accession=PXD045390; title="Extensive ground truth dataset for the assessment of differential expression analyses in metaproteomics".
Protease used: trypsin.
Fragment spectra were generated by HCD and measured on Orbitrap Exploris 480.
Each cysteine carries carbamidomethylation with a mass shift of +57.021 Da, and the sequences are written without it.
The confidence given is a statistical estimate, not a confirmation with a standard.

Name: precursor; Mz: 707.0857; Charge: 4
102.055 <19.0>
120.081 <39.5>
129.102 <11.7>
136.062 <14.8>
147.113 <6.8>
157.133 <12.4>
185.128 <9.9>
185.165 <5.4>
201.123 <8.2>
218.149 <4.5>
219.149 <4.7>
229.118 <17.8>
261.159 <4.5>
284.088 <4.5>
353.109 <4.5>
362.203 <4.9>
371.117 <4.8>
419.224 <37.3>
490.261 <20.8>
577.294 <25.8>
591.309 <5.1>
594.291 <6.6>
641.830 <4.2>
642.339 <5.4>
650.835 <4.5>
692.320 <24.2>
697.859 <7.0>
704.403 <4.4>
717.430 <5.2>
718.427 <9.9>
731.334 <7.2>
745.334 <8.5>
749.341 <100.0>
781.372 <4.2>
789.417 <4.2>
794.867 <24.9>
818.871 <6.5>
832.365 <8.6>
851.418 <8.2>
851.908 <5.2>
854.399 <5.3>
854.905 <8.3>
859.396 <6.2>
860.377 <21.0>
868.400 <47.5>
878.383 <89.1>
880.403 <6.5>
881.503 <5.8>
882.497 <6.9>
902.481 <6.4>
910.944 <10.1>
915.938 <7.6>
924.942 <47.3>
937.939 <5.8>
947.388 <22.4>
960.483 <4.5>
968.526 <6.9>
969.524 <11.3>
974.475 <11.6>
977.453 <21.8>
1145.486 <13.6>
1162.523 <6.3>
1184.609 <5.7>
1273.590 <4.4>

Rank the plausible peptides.
LADCSERDPTKSEVFLVEGDSAGGSAK
ID confidence: near certain, 99%
Runners-up: nothing close

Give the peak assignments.
imm E	102.055
imm F	120.081
y1-H2O	129.102
y1	147.113
a2	157.133
b2	185.128
y2-NH3	201.123
y2	218.149
int(EV)	229.118
int(FL)	261.159
y4	362.203
y5	419.224
y6	490.261
y7	577.294
y8	692.320
y9-H2O	731.334
b13^2	745.334
y9	749.341
b14^2	794.867
b7	832.365
b15-H2O^2	859.396
y10-H2O	860.377
b15^2	868.400
y10	878.383
b16-H2O^2	915.938
b16^2	924.942
b8	947.388
b17^2	974.475
y11	977.453
b10	1145.486
b11	1273.590

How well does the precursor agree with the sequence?
Against the calculated m/z of 707.0869, the error is -1.7 ppm.

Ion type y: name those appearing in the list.
y1, y2, y4, y5, y6, y7, y8, y9, y10 and y11.